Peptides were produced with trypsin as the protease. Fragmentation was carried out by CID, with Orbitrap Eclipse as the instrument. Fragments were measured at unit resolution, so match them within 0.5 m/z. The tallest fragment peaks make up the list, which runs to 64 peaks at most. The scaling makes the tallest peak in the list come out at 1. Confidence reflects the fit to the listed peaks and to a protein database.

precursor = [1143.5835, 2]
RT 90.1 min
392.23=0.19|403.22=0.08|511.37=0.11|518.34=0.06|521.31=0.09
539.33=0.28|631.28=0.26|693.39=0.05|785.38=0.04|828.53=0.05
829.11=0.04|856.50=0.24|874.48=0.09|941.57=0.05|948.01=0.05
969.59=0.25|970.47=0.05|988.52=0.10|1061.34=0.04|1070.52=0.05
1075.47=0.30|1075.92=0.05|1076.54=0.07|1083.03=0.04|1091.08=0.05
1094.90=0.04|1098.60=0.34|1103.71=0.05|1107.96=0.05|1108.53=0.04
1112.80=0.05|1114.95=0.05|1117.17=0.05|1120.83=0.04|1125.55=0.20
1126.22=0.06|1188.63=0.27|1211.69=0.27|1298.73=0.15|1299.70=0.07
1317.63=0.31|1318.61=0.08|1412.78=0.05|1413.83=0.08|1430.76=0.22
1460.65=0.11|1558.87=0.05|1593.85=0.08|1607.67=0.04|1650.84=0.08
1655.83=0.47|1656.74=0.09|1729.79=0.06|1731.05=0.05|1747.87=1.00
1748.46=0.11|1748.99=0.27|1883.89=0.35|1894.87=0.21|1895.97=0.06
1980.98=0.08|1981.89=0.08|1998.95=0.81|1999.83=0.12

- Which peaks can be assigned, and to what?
  403.22 (y3), 518.34 (y4), 631.28 (y5), 874.48 (y7), 988.52 (y8), 1075.47 (y9), 1188.63 (y10), 1317.63 (y11), 1430.76 (y12), 1593.85 (y13), 1650.84 (y14), 1747.87 (y15), 1894.87 (y16), 948.01 (y16^2), 392.23 (b1), 539.33 (b2), 693.39 (b4), 856.50 (b5), 969.59 (b6), 1098.60 (b7), 1211.69 (b8), 1298.73 (b9), 1412.78 (b10), 1655.83 (b12), 1883.89 (b14), 1998.95 (b15), 1413.83 (y12-17), 1729.79 (y15-18), 521.31 (b2-18), 1980.98 (b15-18), 511.37 (a2), 828.53 (a5), 941.57 (a6), 1070.52 (a7), 1318.61 (y11+i), 1656.74 (b12+i), 1895.97 (y16+i), 1999.83 (b15+i)

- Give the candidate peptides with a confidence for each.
  (+304.21)-SFPGYLELSNQDLDDLR
Estimated probability: 0.99
Other possibilities: none

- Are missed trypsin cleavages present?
  There are none.

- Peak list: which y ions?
  y3, y4, y5, y7, y8, y9, y10, y11, y12, y13, y14, y15 and y16.

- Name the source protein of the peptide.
  Cysteine--tRNA ligase (cysS, A0A291QB06), residues 155 to 171.

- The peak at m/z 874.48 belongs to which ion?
  Identity of m/z 874.48: y7 - the last 7 residues (QDLDDLR), charge 1+.